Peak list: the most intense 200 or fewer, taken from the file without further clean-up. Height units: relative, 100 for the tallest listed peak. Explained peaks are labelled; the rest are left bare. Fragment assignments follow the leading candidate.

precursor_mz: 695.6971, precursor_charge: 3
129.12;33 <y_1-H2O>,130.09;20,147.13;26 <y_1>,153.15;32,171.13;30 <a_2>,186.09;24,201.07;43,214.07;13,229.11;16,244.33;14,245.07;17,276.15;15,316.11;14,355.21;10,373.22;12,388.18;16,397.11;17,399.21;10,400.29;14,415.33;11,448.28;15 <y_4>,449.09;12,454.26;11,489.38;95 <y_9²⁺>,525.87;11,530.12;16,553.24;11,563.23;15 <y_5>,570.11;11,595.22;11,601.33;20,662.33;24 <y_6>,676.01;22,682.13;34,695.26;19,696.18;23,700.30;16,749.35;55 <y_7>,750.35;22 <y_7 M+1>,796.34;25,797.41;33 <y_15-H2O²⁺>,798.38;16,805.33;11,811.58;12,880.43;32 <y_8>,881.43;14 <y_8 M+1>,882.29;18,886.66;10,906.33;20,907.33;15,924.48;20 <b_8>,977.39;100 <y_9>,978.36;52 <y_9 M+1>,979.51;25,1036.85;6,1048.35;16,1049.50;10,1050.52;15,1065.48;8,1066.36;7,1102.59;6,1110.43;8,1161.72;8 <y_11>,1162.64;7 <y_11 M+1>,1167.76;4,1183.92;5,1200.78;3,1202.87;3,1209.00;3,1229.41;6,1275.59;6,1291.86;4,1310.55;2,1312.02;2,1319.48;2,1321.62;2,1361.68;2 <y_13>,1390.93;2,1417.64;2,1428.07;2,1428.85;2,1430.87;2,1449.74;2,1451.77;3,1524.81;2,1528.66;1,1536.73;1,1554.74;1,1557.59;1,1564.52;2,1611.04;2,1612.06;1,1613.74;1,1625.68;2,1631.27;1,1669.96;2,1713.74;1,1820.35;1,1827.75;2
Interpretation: VVFQYSSLLAPMSVDAVMK, firm
PTMs: none
Molecular formula: C95H153N21O27S2
Calculated monoisotopic mass: 2084.0686 Da
Matched intensity: 42%
Bond coverage: 9 of 18
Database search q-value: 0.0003
Protein's organism: Xenopus laevis
Neutral mass: 2084.069 Da
Order taken from the database: V1-S6, S7-L8, L9-A10, A16-M18

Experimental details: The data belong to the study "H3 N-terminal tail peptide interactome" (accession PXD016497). Sample from Xenopus laevis. Sample details: material: egg extract; extract: biotinylated H3.3 N-terminal tail peptide pull-down, streptavidin beads. The sample was digested using trypsin. Spectra from Orbitrap Fusion, fragmentation method HCD. Fragment m/z values are accurate only to about 0.5.